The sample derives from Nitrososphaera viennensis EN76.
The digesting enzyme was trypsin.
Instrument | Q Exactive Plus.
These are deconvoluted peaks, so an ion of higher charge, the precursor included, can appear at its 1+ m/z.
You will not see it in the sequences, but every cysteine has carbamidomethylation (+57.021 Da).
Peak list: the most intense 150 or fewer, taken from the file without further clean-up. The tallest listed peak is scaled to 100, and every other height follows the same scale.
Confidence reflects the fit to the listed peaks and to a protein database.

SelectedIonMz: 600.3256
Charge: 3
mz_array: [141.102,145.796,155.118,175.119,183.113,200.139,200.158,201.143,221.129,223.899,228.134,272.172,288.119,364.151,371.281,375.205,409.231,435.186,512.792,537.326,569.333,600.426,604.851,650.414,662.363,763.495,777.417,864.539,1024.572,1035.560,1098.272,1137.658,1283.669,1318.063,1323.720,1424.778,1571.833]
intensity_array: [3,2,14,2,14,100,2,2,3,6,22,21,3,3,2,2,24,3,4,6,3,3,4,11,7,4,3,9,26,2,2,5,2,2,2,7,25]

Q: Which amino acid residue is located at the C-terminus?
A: R = arginine.

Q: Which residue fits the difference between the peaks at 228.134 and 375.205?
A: The difference is 147.071, which corresponds to phenylalanine (F), residue mass 147.068.

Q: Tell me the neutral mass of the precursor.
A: It comes to 1797.955 Da, via (m/z − 1.00728) × 3.

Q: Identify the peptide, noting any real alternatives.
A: {"NIFTDALCTLLKHPR": "99%"}

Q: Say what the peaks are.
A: 175.119 -> y1, 200.139 -> a2, 201.143 -> a2 13C, 228.134 -> b2, 272.172 -> y2, 288.119 -> int(TDA), 364.151 -> int(FTD), 375.205 -> b3, 409.231 -> y3, 435.186 -> int(FTDA), 512.792 -> y8++, 537.326 -> y4, 569.333 -> y9++, 604.851 -> y10++, 650.414 -> y5, 662.363 -> y11++, 763.495 -> y6, 777.417 -> y13-H2O++, 864.539 -> y7, 1024.572 -> y8, 1137.658 -> y9, 1323.720 -> y11, 1424.778 -> y12, 1571.833 -> y13

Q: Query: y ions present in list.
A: y1, y2, y3, y4, y5, y6, y7, y8, y9, y10, y11, y12 and y13.

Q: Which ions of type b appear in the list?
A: b2 and b3.